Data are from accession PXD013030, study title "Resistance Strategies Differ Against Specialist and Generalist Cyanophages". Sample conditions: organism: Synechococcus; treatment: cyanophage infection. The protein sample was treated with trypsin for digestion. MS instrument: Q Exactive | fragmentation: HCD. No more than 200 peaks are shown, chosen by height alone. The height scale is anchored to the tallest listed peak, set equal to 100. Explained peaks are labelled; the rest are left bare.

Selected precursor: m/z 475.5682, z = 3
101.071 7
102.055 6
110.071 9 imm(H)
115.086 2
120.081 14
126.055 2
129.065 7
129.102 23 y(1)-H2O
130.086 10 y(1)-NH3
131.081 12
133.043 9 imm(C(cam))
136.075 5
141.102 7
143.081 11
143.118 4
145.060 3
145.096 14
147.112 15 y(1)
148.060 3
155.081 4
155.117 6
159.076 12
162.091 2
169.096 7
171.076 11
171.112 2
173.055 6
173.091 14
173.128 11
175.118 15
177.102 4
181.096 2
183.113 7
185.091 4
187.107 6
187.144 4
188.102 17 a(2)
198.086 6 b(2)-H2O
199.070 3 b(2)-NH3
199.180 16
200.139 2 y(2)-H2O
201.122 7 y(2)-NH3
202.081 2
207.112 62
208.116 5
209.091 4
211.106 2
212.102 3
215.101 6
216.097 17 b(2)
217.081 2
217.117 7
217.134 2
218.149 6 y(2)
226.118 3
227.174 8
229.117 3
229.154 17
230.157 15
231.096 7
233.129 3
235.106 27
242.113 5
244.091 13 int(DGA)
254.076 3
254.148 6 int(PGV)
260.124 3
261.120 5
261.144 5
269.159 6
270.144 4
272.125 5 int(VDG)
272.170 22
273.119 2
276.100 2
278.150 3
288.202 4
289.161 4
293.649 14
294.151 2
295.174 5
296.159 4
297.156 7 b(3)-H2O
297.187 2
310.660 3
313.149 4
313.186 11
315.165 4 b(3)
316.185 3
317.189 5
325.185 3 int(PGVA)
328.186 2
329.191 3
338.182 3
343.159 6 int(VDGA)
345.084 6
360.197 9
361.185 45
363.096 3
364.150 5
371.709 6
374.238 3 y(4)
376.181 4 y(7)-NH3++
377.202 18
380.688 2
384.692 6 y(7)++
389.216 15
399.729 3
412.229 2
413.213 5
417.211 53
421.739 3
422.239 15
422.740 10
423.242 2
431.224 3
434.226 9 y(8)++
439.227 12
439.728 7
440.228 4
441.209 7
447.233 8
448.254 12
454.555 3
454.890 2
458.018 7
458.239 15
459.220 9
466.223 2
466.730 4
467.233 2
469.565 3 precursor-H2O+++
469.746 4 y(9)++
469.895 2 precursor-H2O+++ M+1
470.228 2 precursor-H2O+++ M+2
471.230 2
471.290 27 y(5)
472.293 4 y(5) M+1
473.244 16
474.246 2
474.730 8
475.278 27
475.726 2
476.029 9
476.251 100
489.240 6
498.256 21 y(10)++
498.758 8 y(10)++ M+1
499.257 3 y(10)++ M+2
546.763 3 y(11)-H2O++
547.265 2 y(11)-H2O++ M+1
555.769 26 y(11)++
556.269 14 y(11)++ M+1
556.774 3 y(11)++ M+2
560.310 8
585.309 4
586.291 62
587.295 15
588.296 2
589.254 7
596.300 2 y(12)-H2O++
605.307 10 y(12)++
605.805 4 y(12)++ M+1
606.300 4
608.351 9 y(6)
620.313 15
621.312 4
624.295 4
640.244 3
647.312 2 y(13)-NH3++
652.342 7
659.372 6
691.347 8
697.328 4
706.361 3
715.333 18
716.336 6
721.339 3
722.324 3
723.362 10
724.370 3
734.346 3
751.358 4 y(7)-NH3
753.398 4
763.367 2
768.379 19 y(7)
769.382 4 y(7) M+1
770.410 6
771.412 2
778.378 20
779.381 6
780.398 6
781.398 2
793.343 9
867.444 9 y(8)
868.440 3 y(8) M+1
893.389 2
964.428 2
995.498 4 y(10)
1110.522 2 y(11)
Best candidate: NTVDGAVC(+57.02)HPGVAK
Assignment confidence: 0.99
Also possible: none
PTMs: carbamidomethylation on C8; Chemical formula: C59H97N19O20S; Mass error: -3.5 ppm; Explained intensity: 23%; Bonds covered: 11 of 13; Neutral mass: 1423.683 Da; Cleavage: one end was not made by the enzyme; Order not fixed by the main ion series: N1-T2, G11-V12